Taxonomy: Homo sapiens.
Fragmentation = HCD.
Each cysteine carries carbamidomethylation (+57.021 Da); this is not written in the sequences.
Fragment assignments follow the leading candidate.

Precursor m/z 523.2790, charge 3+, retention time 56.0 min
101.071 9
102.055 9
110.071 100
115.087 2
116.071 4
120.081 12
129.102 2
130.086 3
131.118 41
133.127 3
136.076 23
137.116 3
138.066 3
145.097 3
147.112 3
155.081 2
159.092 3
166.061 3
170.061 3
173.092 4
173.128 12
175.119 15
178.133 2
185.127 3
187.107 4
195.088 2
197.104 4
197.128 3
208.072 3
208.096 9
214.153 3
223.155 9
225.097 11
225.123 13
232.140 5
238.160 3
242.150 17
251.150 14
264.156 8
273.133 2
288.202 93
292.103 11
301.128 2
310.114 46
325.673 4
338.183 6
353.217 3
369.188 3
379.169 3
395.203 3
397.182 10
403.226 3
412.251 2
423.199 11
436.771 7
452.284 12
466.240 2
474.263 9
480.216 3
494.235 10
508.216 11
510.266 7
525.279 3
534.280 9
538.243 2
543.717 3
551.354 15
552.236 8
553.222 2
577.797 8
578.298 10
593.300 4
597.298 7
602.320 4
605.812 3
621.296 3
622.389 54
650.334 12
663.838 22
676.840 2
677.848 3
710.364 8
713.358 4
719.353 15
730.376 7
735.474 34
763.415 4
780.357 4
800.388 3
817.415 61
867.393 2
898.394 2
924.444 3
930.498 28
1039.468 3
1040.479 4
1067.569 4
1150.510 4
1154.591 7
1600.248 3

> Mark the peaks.
175.119 is y1 +R, 288.202 is y2 +L, 403.226 is y3 +D, 474.263 is y4 +A, 602.320 is y5 +Q, 730.376 is y6 +Q, 817.415 is y7 +S, 930.498 is y8 +L, 1067.569 is y9 +H, 534.280 is y9(2+), 1154.591 is y10 +S, 577.797 is y10(2+), 663.838 is y12(2+) +TA, 242.150 is b2 +LQ, 713.358 is y6-17, 800.388 is y7-17, 525.279 is y9-18(2+), 719.353 is y13-17(2+), 225.123 is b2-17, 621.296 is b6-17, 214.153 is a2, 145.097 is int TA-28, 155.081 is int TA-18, 173.092 is int TA, 197.104 is int SH-28, 223.155 is int HL-28, 225.097 is int SH, 251.150 is int HL, 338.183 is int SHL, 397.182 is int TASH, 466.240 is int HLSQ, 101.071 is immonium Q, 110.071 is immonium H, 578.298 is y10(2+) 13C

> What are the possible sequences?
LQTASHLSQQADLR - 99%